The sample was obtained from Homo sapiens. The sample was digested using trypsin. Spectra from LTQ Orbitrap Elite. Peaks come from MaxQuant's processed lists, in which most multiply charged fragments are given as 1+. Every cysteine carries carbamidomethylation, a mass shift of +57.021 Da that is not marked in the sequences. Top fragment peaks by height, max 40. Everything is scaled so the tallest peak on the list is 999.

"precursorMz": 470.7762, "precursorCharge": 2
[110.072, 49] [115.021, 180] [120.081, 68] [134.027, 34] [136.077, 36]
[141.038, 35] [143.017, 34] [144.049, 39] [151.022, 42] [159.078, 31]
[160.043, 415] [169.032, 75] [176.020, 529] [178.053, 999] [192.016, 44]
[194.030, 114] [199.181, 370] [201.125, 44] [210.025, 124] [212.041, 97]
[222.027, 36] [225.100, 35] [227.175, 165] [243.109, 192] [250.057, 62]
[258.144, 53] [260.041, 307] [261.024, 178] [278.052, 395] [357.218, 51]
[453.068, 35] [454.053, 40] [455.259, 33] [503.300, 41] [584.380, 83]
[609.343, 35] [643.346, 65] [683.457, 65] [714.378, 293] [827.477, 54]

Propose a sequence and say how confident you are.
LLASTLVHS (firm)

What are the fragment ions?
243.109 is y2; 455.259 is y4; 643.346 is y6; 714.378 is y7; 827.477 is y8; 227.175 is b2; 225.100 is y2-H2O; 199.181 is a2; 110.072 is H immonium

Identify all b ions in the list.
b2.

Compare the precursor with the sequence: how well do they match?
Theoretical m/z 470.7767; mass error -1.2 ppm.

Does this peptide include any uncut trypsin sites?
No missed cleavages.

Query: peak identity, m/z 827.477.
m/z: 827.477 | Ion: y8 | Description: the last 8 residues (LASTLVHS), charge 1+